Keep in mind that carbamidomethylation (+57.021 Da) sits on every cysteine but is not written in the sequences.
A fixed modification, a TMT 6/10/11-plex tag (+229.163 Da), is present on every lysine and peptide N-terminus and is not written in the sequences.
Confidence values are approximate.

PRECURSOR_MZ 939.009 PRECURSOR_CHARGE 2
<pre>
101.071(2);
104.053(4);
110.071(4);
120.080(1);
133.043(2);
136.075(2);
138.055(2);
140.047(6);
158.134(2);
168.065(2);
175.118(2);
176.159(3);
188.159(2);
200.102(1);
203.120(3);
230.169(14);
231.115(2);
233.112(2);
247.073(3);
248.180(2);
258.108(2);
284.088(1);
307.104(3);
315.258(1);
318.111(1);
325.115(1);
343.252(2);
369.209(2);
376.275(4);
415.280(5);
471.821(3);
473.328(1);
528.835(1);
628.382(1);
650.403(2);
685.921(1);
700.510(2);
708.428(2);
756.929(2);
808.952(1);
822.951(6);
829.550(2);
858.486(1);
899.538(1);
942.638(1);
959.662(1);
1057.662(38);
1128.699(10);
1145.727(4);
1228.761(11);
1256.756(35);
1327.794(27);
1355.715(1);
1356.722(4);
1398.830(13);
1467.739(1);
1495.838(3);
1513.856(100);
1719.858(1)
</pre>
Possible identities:
1. LKELDAQAADMVD: near certain, 99%
Elemental formula: C75[13C]8H139N17[15N]2O27S | Calculated mass: 1876.0018 Da | Intensity explained: 79% | Bond coverage: 11 of 12 | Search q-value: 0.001 | Organism: Nematostella vectensis | Measured neutral mass: 1876.003 Da | Order not fixed by the main ion series: V12-D13
Assignments: 233.11: y2 +VD, 343.25: b1 +L, 700.51: b2 +K, 829.55: b3 +E, 942.64: b4 +L, 1057.66: b5 +D, 1128.70: b6 +A, 1256.76: b7 +Q, 1327.79: b8 +A, 1398.83: b9 +A, 1513.86: b10 +D, 822.95: b11++ +M, 1495.84: b10-H2O, 315.26: a1, 1228.76: a7, 200.10: int AQ, 203.12: int MV-CO, 231.12: int MV, 247.07: int DM, 258.11: int AAD, 318.11: int ADM, 101.07: imm Q, 104.05: imm M, 230.17: cleaved tag

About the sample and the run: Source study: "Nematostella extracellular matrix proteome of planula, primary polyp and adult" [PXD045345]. The sample was sourced from Nematostella vectensis. The sample: material: decellularized mesoglea (extracellular matrix). Digestion was done with trypsin. Mass spectrometer used: Q Exactive.